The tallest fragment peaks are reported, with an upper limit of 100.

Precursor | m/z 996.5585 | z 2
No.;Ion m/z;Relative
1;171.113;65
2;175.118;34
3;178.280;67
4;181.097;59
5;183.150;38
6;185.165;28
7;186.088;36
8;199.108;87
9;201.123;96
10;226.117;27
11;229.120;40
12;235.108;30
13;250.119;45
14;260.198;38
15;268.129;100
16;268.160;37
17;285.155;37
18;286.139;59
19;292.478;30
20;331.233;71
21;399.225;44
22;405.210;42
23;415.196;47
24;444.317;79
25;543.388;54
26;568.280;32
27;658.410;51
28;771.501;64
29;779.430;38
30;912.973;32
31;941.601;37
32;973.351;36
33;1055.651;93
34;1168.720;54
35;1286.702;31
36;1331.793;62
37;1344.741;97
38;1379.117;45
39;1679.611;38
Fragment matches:
| m/z | ion |
|---|---|
| 260.198 | y2+ +IK |
| 331.233 | y3+ +A |
| 444.317 | y4+ +L |
| 543.388 | y5+ +V |
| 658.410 | y6+ +D |
| 771.501 | y7+ +I |
| 941.601 | y9+ +GL |
| 1055.651 | y10+ +N |
| 1168.720 | y11+ +L |
| 1331.793 | y12+ +Y |
| 229.120 | b2+ +DL |
| 201.123 | a2+ |
| 268.129 | internal PTS-H2O |
| 285.155 | internal LNG |
| 286.139 | internal PTS |
| 399.225 | internal LPTS |
Plausible peptides:
  DLPTSFYLNGLIDVLAIK | firm
Mods: none
Molecular formula: C94H150N20O27
Theoretical neutral mass: 1991.0979 Da
Precursor error: +2.3 ppm
Matched intensity: 49%
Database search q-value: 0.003
Measured neutral mass: 1991.102 Da
Stretches of unproven order: D1-L2, P3-F6, G10-L11, I17-K18

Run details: Digested with trypsin. These spectra were measured on Orbitrap Fusion Lumos.